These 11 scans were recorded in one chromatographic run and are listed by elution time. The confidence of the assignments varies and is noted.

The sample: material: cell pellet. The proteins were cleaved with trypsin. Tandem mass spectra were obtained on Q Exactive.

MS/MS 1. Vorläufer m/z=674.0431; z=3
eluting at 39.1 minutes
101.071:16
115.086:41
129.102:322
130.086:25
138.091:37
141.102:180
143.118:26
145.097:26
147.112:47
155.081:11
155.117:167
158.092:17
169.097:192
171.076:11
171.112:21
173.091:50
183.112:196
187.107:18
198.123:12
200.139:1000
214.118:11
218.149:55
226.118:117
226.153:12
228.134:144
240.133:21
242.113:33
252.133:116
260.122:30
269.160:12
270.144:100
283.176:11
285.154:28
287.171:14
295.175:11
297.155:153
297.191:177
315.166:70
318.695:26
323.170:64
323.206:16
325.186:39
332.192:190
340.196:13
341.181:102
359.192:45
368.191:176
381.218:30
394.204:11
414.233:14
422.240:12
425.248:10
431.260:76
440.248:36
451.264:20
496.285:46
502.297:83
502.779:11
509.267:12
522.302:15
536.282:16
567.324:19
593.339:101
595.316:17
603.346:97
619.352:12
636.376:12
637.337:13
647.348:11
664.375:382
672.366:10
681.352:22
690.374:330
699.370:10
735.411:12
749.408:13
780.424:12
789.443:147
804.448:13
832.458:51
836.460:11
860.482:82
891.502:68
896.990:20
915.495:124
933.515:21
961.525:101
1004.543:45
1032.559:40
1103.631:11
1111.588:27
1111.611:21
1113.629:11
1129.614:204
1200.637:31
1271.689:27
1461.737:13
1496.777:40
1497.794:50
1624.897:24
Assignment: NLPAKPQAAPATAVSTAVNAK (prob. 0.99)
Peak labels: 101.071 immonium Q, 129.102 y1-H2O, 130.086 y1-NH3, 141.102 internal-PA-CO, 143.118 internal-AV-CO, 145.097 internal-AT-CO, 147.112 y1, 155.081 internal-AT-H2O, 169.097 internal-PA, 171.112 internal-AV, 173.091 internal-AT, 187.107 internal-VS, 198.123 internal-PQ-CO, 200.139 a2, 214.118 internal-VN, 218.149 y2, 226.118 internal-PQ, 226.153 internal-KP, 228.134 b2, 240.133 internal-AAP, 242.113 internal-STA-H2O, 252.133 internal-PAT-H2O, 260.122 internal-STA, 270.144 internal-PAT, 285.154 internal-AVN, 297.155 internal-PQA, 297.191 a3, 315.166 y3-NH3, 325.186 b3, 332.192 y3, 341.181 internal-APAT, 359.192 internal-TAVS, 368.191 internal-PQAA, 414.233 y4-NH3, 425.248 internal-AKPQ, 431.260 y4, 440.248 internal-PATAV, 502.297 y5, 522.302 internal-PAKPQ, 536.282 internal-PQAAPA, 593.339 internal-PAKPQA, 603.346 y6, 672.366 y7-H2O, 690.374 y7, 789.443 y8, 836.460 b18-NH3^2, 860.482 y9, 891.502 b9, 896.990 y19^2, 961.525 y10, 1032.559 y11, 1111.611 y12-H2O, 1129.614 y12, 1271.689 y14, 1624.897 y17

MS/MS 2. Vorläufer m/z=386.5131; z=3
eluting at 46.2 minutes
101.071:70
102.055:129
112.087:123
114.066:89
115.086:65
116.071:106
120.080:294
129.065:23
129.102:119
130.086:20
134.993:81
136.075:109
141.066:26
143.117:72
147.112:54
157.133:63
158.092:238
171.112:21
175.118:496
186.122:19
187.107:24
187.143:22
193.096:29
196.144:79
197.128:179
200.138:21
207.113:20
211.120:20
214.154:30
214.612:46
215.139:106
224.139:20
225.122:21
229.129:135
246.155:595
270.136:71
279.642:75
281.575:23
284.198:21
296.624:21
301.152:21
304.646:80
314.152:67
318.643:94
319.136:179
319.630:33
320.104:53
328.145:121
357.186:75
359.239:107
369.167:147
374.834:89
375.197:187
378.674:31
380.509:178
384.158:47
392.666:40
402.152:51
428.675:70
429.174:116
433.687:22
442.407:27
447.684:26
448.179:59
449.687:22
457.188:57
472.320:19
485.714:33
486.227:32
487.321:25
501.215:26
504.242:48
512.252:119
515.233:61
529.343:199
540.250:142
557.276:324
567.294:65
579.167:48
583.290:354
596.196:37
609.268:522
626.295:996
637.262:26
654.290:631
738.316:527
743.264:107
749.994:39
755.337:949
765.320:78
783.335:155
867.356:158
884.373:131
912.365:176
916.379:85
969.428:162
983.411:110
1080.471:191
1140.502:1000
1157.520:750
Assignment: no confident match

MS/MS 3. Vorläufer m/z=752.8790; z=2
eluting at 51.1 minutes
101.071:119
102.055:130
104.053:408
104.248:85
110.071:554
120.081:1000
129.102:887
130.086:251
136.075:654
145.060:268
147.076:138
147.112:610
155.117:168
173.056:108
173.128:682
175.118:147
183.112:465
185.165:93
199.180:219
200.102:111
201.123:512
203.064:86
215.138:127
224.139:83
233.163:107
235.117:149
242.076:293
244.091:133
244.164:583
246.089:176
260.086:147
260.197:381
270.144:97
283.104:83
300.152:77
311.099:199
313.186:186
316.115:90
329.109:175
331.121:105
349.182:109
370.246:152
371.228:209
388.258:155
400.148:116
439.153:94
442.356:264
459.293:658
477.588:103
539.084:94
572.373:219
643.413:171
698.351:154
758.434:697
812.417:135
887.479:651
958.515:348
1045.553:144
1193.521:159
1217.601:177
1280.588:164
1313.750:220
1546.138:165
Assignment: LSSN[Deamidated]GSAEDALAQIK (prob. 0.90)
Peak labels: 101.071 immonium Q, 102.055 immonium E, 129.102 y1-H2O, 130.086 y1-NH3, 147.112 y1, 173.128 a2, 183.112 b2-H2O, 201.123 b2, 242.076 internal-SN[Deamidated]G-H2O, 260.086 internal-SN[Deamidated]G, 260.197 y2, 270.144 b3-H2O, 313.186 internal-LAQ, 316.115 internal-AED, 370.246 y3-H2O, 371.228 y3-NH3, 388.258 y3, 459.293 y4, 572.373 y5, 643.413 y6, 758.434 y7, 887.479 y8, 958.515 y9, 1045.553 y10, 1217.601 y12

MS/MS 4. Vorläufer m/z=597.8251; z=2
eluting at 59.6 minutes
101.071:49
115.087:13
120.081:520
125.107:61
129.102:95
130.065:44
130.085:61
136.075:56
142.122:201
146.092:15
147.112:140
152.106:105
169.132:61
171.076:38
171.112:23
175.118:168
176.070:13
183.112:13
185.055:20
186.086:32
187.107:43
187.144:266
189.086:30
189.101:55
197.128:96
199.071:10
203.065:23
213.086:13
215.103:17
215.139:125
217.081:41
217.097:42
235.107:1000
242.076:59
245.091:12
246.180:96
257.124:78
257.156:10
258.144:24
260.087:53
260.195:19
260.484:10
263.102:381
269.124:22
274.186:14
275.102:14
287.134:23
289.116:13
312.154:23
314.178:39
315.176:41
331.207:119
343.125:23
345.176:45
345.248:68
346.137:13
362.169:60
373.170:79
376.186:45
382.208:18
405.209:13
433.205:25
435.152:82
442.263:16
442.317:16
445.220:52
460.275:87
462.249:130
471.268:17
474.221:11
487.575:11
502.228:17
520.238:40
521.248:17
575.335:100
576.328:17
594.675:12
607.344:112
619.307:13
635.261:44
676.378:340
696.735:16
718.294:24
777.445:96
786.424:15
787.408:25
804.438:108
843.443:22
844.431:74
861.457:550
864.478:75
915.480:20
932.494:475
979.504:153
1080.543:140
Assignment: LTDSGLFDVVK isolated at M+1 (prob. 0.99)
Peak labels: 120.081 immonium F, 129.102 y1-H2O, 130.085 y1-NH3, 147.112 y1, 187.144 a2, 197.128 b2-H2O, 215.139 b2, 242.076 internal-DSG-H2O, 246.180 y2, 258.144 internal-SGL, 260.087 internal-DSG, 312.154 b3-H2O, 345.248 y3, 362.169 internal-FDV, 373.170 internal-DSGL, 376.186 internal-LFD, 405.209 internal-SGLF, 433.205 internal-GLFD, 442.263 y4-H2O, 460.275 y4, 474.221 b5, 607.344 y5, 777.445 y7, 864.478 y8, 979.504 y9, 1080.543 y10

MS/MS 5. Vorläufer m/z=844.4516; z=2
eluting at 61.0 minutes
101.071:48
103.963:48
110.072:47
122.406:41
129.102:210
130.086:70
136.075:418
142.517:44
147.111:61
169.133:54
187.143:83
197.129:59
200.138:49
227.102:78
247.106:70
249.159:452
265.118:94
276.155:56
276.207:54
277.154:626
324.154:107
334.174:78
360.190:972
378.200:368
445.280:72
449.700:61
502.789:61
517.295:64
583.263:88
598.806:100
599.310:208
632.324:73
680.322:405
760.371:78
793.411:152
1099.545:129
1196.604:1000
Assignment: LYTIPPELQDIQEK isolated at M+1 (prob. 0.99)
Peak labels: 101.071 immonium Q, 129.102 y1-H2O, 130.086 y1-NH3, 136.075 immonium Y, 147.111 y1, 227.102 internal-PE, 247.106 internal-YT-H2O, 249.159 a2, 265.118 internal-YT, 276.155 y2, 277.154 b2, 324.154 internal-PPE, 360.190 b3-H2O, 378.200 b3, 517.295 y4, 598.806 y10^2, 599.310 y10^2 M+1, 632.324 y5, 680.322 internal-PPELQD, 760.371 y6, 1099.545 y9, 1196.604 y10

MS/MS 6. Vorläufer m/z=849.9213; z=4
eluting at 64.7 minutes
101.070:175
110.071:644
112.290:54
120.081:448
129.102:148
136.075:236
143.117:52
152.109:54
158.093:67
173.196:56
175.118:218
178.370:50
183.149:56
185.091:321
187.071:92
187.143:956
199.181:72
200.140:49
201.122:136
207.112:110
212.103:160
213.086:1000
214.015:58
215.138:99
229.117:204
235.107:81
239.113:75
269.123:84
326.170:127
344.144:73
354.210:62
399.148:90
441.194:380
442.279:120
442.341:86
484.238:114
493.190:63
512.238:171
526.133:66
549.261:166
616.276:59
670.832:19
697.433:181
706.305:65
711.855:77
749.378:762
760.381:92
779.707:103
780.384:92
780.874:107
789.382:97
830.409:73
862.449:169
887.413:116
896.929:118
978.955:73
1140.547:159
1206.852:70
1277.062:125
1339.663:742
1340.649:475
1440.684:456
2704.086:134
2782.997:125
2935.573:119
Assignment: TIPDIDAVSFGPNLYDVHTPNEHLSISSAER isolated at M+2 (prob. 0.75) or TIPDIDAVSFGPN[Deamidated]LYDVHTPNEHLSISSAER isolated at M+1 (prob. 0.10)
Peak labels, assuming the first: 110.071 immonium H, 120.081 immonium F, 136.075 immonium Y, 158.093 y1-NH3, 175.118 y1, 185.091 internal-PD-CO, 187.071 internal-DA, 187.143 a2, 201.122 internal-LS, 207.112 internal-SF-CO, 212.103 internal-PN, 213.086 internal-PD, 215.138 b2, 229.117 internal-DI, 235.107 internal-SF, 239.113 internal-HT, 269.123 internal-GPN, 326.170 internal-IPD, 344.144 internal-DID, 441.194 internal-PDID, 549.261 y5, 711.855 y13-H2O^2, 749.378 y7, 760.381 y20^3, 780.384 y14-H2O^2, 780.874 y14-NH3^2, 789.382 y14^2, 830.409 y15-NH3^2, 862.449 y8, 887.413 y16-H2O^2, 1339.663 y12, 1440.684 y13

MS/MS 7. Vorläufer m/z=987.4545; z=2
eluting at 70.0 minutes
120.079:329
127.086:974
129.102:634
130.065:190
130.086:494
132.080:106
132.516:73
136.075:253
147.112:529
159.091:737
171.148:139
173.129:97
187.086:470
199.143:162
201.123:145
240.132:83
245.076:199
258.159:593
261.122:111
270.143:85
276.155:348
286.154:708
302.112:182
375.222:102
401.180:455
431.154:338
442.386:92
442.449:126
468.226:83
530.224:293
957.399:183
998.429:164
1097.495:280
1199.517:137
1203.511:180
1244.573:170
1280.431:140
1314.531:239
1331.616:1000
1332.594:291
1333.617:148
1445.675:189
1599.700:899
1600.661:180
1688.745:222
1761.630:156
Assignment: VWDEISFVNAAETDVEK with a sodium ion in place of a proton (+21.982 Da); the site is not settled (prob. 0.90)
Peak labels: 120.079 immonium F, 129.102 y1-H2O, 130.086 y1-NH3, 147.112 y1, 159.091 immonium W, 173.129 internal-IS-CO, 201.123 internal-IS, 245.076 internal-DE, 258.159 a2, 276.155 y2, 286.154 b2, 302.112 internal-WD, 375.222 y3, 401.180 b3, 431.154 internal-WDE, 530.224 b4, 998.429 y9, 1097.495 y10, 1244.573 y11, 1331.616 y12, 1599.700 b14, 1688.745 y15

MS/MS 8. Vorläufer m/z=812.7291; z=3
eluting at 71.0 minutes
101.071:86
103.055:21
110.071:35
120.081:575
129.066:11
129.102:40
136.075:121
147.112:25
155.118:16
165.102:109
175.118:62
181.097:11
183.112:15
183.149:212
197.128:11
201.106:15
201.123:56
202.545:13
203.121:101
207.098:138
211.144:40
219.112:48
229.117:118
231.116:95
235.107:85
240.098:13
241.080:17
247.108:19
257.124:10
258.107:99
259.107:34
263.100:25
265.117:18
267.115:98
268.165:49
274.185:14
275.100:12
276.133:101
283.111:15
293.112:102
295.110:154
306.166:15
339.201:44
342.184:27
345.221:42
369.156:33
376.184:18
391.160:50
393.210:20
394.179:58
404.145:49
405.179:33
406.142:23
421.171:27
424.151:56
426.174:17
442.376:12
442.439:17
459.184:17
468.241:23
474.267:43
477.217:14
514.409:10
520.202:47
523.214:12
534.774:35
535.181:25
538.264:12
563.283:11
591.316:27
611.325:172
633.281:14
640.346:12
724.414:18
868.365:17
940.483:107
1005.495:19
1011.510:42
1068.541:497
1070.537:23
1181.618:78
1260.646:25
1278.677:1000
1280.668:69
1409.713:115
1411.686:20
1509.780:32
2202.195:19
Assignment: IDFQEYMVMPIGAESIHEAVR isolated at M+1 (prob. 0.99)
Peak labels: 101.071 immonium Q, 110.071 immonium H, 120.081 immonium F, 129.066 internal-GA, 136.075 immonium Y, 175.118 y1, 183.149 internal-PI-CO, 201.123 a2, 203.121 internal-MV-CO, 211.144 internal-PI, 229.117 b2, 231.116 internal-MV, 235.107 internal-DF-CO, 240.098 internal-QE-H2O, 258.107 internal-QE, 263.100 internal-DF, 265.117 internal-EY-CO, 267.115 internal-YM-CO, 268.165 internal-PIG, 274.185 y2, 275.100 internal-EY-H2O, 276.133 internal-FQ, 293.112 internal-EY, 295.110 internal-YM, 306.166 y5^2, 339.201 internal-PIGA, 342.184 internal-MPI, 345.221 y3, 376.184 b3, 391.160 internal-DFQ, 394.179 internal-YMV, 405.179 internal-FQE, 406.142 internal-EYM-H2O, 421.171 internal-QEY, 424.151 internal-EYM, 468.241 internal-PIGAE, 474.267 y4, 520.202 internal-DFQE, 534.774 y10^2, 591.316 y11^2, 611.325 y5, 633.281 b5, 724.414 y6, 940.483 y8, 1011.510 y9, 1068.541 y10, 1181.618 y11, 1278.677 y12, 1409.713 y13

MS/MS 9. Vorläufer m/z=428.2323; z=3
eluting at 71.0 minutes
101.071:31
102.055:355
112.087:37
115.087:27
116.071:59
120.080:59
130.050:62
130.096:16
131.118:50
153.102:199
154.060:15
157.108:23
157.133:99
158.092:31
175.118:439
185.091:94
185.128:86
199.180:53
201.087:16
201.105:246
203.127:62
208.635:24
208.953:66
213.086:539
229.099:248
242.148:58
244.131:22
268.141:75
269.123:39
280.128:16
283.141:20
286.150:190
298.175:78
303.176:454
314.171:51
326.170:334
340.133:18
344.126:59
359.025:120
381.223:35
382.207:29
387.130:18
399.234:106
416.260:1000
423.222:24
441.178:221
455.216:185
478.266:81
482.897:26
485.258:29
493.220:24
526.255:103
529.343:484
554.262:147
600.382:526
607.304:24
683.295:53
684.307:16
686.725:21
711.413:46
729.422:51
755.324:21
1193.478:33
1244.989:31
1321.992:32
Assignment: PMPDLEALLQR (prob. 0.99)
Peak labels: 101.071 immonium Q, 102.055 immonium E, 112.087 immonium R-NH3, 157.108 y1-H2O, 157.133 internal-AL-CO, 158.092 y1-NH3, 175.118 y1, 185.091 internal-PD-CO, 185.128 internal-AL, 201.087 internal-EA, 201.105 a2, 208.635 y3^2, 213.086 internal-PD, 229.099 b2, 242.148 internal-LQ, 286.150 y2-NH3, 303.176 y2, 314.171 internal-LEA, 326.170 internal-PDL, 344.126 internal-MPD, 399.234 y3-NH3, 416.260 y3, 441.178 b4, 529.343 y4, 554.262 b5, 600.382 y5, 711.413 y6-H2O, 729.422 y6

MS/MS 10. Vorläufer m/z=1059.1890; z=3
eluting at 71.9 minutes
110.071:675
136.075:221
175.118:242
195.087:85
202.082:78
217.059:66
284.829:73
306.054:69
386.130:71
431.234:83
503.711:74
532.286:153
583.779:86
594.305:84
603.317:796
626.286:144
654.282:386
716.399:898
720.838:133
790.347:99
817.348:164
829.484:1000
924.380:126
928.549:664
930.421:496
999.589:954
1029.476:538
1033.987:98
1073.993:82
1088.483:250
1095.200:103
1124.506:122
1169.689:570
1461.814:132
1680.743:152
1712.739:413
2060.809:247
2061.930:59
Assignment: SNDSLHYIVHGTN[Deamidated]GTDYEGLAVLIATGAGAR isolated at M+2 (prob. 0.90)
Peak labels: 110.071 immonium H, 136.075 immonium Y, 175.118 y1, 195.087 internal-HG, 202.082 b2, 386.130 b4-H2O, 431.234 y5, 532.286 y6, 583.779 b10^2, 603.317 y7, 626.286 a6, 654.282 b6, 716.399 y8, 790.347 b15-H2O^2, 817.348 b7, 829.484 y9, 928.549 y10, 930.421 b8, 999.589 y11, 1169.689 y13, 1461.814 y15, 1712.739 b16

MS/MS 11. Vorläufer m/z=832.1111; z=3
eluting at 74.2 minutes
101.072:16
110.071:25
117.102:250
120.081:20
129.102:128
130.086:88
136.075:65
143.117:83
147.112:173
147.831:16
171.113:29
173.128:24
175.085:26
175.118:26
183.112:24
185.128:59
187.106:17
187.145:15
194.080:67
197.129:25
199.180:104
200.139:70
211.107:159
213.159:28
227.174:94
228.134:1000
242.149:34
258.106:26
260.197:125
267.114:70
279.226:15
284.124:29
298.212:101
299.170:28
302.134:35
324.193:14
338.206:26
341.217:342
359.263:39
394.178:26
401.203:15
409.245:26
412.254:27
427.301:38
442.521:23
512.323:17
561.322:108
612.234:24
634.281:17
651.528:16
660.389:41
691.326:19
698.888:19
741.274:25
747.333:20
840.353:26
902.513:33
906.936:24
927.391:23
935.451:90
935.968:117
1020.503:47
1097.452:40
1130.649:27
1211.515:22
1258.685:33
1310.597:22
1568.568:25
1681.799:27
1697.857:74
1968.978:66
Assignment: VQLIAVGN[Deamidated]GTGSHEVQEIVSDVIK isolated at M+1 (prob. 0.90)
Peak labels: 101.072 immonium Q, 110.071 immonium H, 129.102 y1-H2O, 130.086 y1-NH3, 143.117 internal-AV-CO, 147.112 y1, 171.113 internal-AV, 185.128 internal-IA, 187.106 internal-VS, 199.180 internal-LI-CO, 200.139 a2, 211.107 b2-NH3, 213.159 internal-IV, 227.174 internal-LI, 228.134 b2, 242.149 internal-QL, 258.106 internal-QE, 260.197 y2, 284.124 internal-VSD-H2O, 298.212 internal-LIA, 302.134 internal-VSD, 324.193 b3-NH3, 341.217 b3, 359.263 y3, 401.203 internal-VSDV, 561.322 y5, 660.389 y6, 902.513 y8, 906.936 y17^2, 935.451 y18^2, 1020.503 y20^2, 1258.685 y11, 1697.857 y16, 1968.978 y19